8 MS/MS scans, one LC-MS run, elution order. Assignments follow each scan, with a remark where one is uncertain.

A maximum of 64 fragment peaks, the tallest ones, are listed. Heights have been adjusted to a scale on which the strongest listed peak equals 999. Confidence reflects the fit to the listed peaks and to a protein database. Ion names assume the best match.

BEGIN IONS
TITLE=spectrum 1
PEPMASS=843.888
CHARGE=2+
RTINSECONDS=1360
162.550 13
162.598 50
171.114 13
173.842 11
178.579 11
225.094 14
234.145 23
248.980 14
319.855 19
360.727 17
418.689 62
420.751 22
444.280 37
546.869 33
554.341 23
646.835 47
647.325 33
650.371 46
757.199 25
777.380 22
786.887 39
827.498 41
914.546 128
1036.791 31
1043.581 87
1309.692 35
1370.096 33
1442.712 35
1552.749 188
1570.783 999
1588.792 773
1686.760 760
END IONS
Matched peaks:
- y2, 234.145
- y4, 444.280
- y7, 827.498
- y8, 914.546
- y9, 1043.581
- b14-H3PO4, 1442.712
- precursor, 1686.760
Interpretation: S(+79.97)SSSSQESLNRPLSK
Confidence: about even, 45%
Alternatives: SS(+79.97)SSSQESLNRPLSK (less likely, 10%); SSSS(+79.97)SQESLNRPLSK (less likely, 10%); SSS(+79.97)SSQESLNRPLSK (less likely, 10%); other (less likely, 25%)
The site of the modification is ambiguous.

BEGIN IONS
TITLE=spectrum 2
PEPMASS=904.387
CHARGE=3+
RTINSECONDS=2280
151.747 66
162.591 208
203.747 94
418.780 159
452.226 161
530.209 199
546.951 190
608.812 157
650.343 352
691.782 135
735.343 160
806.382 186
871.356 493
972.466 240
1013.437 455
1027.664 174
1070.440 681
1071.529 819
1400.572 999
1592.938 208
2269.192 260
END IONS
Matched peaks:
- y8²⁺, 452.226
- b5, 530.209
- b12-H2O²⁺, 691.782
- y6, 735.343
- y7, 806.382
- y9-H3PO4, 972.466
- b9, 1013.437
- y9, 1070.440
- y10-H3PO4, 1071.529
- b12, 1400.572
Interpretation: AAEEEPKEEEEEAAVS(+79.97)PAQETTEK
Confidence: highly likely, 90%
Share of listed intensity explained: 63%
Protein match: Nucleolar protein 58 (LOC113092342, A0A6P6NYM0)

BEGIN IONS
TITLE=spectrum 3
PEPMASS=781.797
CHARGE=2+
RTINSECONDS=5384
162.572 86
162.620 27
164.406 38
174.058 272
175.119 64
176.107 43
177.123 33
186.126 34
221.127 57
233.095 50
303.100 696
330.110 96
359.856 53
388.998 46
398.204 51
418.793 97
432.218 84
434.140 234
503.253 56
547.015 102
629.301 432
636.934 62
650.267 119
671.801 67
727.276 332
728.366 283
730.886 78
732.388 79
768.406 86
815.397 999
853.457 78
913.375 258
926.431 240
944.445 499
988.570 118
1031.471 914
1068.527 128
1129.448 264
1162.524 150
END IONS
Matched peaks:
- b1, 174.058
- y1, 175.119
- b2, 303.100
- y3, 432.218
- b3, 434.140
- y5-H3PO4, 629.301
- y5, 727.276
- y6-H3PO4, 728.366
- y7-H3PO4, 815.397
- y7, 913.375
- y8-H3PO4, 944.445
- y9-H3PO4, 1031.471
- y9, 1129.448
Interpretation: (+42.01)-MEMSESVS(+79.97)QQER
Confidence: almost certain, 99%
Share of listed intensity explained: 72%
Protein match: Paralemmin-1 (LOC113055068, A0A6P6KZM3)

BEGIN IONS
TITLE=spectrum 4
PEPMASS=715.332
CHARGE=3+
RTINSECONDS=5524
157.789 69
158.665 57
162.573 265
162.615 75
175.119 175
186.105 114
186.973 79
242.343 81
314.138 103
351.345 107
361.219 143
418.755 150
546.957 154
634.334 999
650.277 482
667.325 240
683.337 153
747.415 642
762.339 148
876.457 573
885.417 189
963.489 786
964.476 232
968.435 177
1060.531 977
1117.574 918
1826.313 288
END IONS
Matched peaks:
- y1, 175.119
- y3, 361.219
- y5, 634.334
- y6, 747.415
- y7, 876.457
- y8, 963.489
- y9, 1060.531
- y10, 1117.574
Interpretation: MATS(+79.97)KEDLAGPSELC(+57.02)LSVR
Confidence: about even, 55%
Alternatives: MAT(+79.97)SKEDLAGPSELC(+57.02)LSVR (less likely, 35%)
The site of the modification is ambiguous.
Protein match: Ras-specific guanine nucleotide-releasing factor RalGPS1 isoform X1 (LOC113068017, A0A6P6MIX8)

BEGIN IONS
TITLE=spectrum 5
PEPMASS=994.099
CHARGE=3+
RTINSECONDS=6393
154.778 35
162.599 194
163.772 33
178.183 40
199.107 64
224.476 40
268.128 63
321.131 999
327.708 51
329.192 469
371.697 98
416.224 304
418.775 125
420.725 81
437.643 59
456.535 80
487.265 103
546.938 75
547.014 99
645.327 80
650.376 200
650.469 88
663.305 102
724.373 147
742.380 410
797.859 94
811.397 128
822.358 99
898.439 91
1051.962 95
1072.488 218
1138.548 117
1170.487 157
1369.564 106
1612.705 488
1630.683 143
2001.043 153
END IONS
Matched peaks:
- y3, 329.192
- y8²⁺, 371.697
- y4, 416.224
- y5, 487.265
- y7, 645.327
- y8-H2O, 724.373
- y8, 742.380
- y9-H3PO4, 811.397
- y10-H3PO4, 898.439
- y12-H3PO4, 1072.488
- y12, 1170.487
- y16, 1630.683
Interpretation: GAVPTSVSFGSTGDSPESFSSSS(+79.97)PSAASPGR
Confidence: highly likely, 85%
Alternatives: other (less likely, 15%)
Share of listed intensity explained: 40%
Protein match: Microtubule-associated protein (LOC113042654, A0A6P6JAK5)

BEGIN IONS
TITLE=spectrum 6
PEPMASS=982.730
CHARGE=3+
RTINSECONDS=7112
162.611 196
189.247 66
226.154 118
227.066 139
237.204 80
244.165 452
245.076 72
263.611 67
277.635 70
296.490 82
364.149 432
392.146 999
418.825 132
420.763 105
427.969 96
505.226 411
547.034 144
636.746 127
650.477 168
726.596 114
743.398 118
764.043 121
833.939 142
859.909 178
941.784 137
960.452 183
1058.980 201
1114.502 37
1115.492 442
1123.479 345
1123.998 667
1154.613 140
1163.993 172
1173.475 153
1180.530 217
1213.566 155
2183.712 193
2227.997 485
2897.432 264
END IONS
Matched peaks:
- y2-H2O, 226.154
- b2-H2O, 227.066
- y2, 244.165
- b2, 245.076
- a3, 364.149
- b3, 392.146
- b4, 505.226
- y14-H3PO4²⁺, 859.909
Interpretation: (+42.01)-SDFIES(+79.97)EAEES(+79.97)EEEFEEKDLKPK
Confidence: about even, 60%
Alternatives: other (about even, 40%)

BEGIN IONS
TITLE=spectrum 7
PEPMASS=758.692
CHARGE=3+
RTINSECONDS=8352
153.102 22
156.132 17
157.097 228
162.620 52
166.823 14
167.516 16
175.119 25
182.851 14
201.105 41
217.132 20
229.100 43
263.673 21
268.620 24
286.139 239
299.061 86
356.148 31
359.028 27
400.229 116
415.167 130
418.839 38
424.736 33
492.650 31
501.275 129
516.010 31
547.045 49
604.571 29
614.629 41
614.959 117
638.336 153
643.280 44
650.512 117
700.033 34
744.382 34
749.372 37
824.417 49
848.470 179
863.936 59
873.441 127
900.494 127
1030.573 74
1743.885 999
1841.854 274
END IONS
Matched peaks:
- b2, 157.097
- y1, 175.119
- int. PM-CO, 201.105
- int. PM, 229.100
- b3, 286.139
- y3, 400.229
- y7²⁺, 424.736
- y4, 501.275
- y5, 638.336
- y7, 848.470
- y9-H3PO4, 1030.573
- y16-H3PO4, 1743.885
- y16, 1841.854
Interpretation: GVEFPMADLDALS(+79.97)PIHTPQR
Confidence: highly likely, 90%
Share of listed intensity explained: 64%
Protein match: TOM1-like protein 2 isoform X1 (LOC113046627, A0A6P6JTR1)

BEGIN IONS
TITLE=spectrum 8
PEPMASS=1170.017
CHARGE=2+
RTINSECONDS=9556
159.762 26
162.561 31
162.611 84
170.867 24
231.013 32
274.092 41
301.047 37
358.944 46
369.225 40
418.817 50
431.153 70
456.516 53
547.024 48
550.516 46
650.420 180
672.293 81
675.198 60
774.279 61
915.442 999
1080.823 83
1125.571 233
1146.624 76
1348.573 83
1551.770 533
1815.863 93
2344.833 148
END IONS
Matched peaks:
- b5, 675.198
- y8, 915.442
- y10, 1125.571
- y14, 1551.770
Interpretation: QSSY(+79.97)EIPDDVPLPPGWEMAK
Confidence: less likely, 35%
Alternatives: QSS(+79.97)YEIPDDVPLPPGWEMAK (less likely, 10%); QS(+79.97)SYEIPDDVPLPPGWEMAK (less likely, 10%); other (about even, 45%)
The site of the modification is ambiguous.

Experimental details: The specimen is from Carassius carassius. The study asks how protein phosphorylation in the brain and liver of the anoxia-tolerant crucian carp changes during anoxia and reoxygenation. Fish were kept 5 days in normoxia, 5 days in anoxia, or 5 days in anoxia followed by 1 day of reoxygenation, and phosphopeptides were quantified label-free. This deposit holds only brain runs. Recorded for this sample: material: brain; extract: phosphopeptides (TiO2 enrichment). The digesting enzyme was trypsin. Mass spectrometer used: Q Exactive.